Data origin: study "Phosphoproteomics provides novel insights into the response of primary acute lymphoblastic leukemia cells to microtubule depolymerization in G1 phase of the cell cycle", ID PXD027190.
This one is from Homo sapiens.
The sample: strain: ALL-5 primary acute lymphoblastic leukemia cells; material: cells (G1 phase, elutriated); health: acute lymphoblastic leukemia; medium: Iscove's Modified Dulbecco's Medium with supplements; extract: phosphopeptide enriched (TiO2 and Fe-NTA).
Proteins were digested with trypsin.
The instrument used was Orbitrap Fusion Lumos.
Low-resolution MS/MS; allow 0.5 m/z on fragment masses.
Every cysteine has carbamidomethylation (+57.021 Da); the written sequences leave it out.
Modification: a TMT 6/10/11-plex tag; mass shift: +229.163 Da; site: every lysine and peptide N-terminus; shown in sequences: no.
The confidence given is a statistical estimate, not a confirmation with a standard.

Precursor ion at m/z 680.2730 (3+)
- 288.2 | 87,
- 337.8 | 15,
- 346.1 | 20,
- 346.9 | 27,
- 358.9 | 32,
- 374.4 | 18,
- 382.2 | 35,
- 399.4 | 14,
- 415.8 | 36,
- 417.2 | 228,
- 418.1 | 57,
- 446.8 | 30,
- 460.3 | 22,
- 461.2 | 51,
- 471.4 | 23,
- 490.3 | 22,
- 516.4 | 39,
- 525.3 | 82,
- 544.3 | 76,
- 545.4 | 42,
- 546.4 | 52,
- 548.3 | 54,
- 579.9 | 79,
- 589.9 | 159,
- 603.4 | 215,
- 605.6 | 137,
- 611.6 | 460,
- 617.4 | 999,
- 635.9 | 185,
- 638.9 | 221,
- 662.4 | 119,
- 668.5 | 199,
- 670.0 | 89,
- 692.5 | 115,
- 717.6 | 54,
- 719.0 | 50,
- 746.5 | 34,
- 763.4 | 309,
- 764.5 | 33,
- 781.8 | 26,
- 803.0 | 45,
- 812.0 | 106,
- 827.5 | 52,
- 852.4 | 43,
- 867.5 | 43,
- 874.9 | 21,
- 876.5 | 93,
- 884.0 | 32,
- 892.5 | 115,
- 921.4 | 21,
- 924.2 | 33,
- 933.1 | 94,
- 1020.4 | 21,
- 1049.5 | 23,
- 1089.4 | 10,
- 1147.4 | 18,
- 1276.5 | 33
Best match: GSSSGSCS[+79.9663]QECGEELR (0.90); GSSSGS[+79.9663]CSQECGEELR (0.05)
Positional isomers that this scan does not fully resolve.
Share of listed intensity explained: 51%; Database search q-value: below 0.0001; Protein: TBC1 domain family member 8 (TBC1D8, O95759); Residues: 1034-1049; Precursor neutral mass: 2037.797 Da; Residues the ladder does not order: G1-S2
Fragment annotation (first sequence):
| m/z | ion |
|---|---|
| 763.4 | y6+ |
| 417.2 | y3+ |
| 638.9 | b10++ |
| 603.4 | y5+ |
| 589.9 | b10-H3PO4++ |
| 605.6 | b5+ |
| 692.5 | b6+ |
| 892.5 | y7+ |
| 812.0 | b13++ |
| 933.1 | b15++ |
| 876.5 | b14++ |
| 670.0 | b11-H3PO4++ |
| 288.2 | y2+ |
| 525.3 | b9-H3PO4++ |
| 418.1 | y3+ 13C |
| 548.3 | b4+ |
| 546.4 | y4+ |
| 827.5 | b14-H3PO4++ |
| 719.0 | b11++ |
| 803.0 | b13-H2O++ |
| 867.5 | b14-H2O++ |
| 852.4 | b7+ |
| 382.2 | y6++ |
| 764.5 | y6+ 13C |
| 1276.5 | b10+ |
| 884.0 | b15-H3PO4++ |
| 446.8 | y7++ |
| 1049.5 | b9-H3PO4+ |
| 921.4 | b8-H3PO4+ |
| 1020.4 | y8+ |
| 374.4 | b2+ |
| 1147.4 | b9+ |
| 1089.4 | y9-H3PO4+ |